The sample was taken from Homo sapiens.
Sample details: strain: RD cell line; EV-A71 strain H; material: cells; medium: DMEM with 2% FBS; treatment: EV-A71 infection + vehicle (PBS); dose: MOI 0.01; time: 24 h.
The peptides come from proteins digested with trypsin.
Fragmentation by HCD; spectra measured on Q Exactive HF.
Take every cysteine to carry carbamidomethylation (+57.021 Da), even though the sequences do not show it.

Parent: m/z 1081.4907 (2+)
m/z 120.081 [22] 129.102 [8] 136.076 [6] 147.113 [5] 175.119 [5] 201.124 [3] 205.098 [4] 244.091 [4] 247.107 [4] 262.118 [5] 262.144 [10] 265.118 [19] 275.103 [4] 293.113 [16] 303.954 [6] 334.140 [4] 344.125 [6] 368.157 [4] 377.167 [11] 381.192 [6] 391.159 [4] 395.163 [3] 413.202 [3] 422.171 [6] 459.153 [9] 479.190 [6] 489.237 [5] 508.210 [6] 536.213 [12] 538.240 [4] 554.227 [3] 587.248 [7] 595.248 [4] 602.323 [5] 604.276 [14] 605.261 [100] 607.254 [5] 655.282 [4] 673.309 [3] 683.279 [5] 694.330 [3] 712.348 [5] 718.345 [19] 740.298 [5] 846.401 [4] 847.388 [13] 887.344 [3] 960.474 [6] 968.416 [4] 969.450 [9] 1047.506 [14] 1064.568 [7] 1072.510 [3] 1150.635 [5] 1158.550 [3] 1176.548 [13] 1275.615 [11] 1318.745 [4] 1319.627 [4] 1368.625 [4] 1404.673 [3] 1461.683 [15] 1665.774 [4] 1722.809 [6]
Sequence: EYFGGFGEVESIELPMDN(+0.98)K (prob. 99%)
Mods: deamidation on N18
Monoisotopic mass: 2160.9562 Da
Explained intensity: 75%
Bond coverage: 17 of 18
Protein: Heterogeneous nuclear ribonucleoprotein D0 (HNRNPD, Q14103)
Species: Homo sapiens
Measured neutral mass: 2160.967 Da
Stretches of unproven order: E1-Y2
Fragment ions: imm. F at 120.081, y1-H2O at 129.102, imm. Y at 136.076, y1 at 147.113, int SI at 201.124, int FG at 205.098, int FGG at 262.118, y2 at 262.144, a2 at 265.118, b2-H2O at 275.103, b2 at 293.113, int FGE at 334.140, int PMD at 344.125, y3 at 377.167, b3-H2O at 422.171, int PMDN(+0.98) at 459.153, b4-H2O at 479.190, y4 at 508.210, b5-H2O at 536.213, b5 at 554.227, y5-H2O at 587.248, y5 at 605.261, b6-H2O at 683.279, y6 at 718.345, b7-H2O at 740.298, y7 at 847.388, y8 at 960.474, b9-H2O at 968.416, y9 at 1047.506, y10-H2O at 1158.550, y10 at 1176.548, y11 at 1275.615, y12 at 1404.673, y13 at 1461.683, y15 at 1665.774, y16 at 1722.809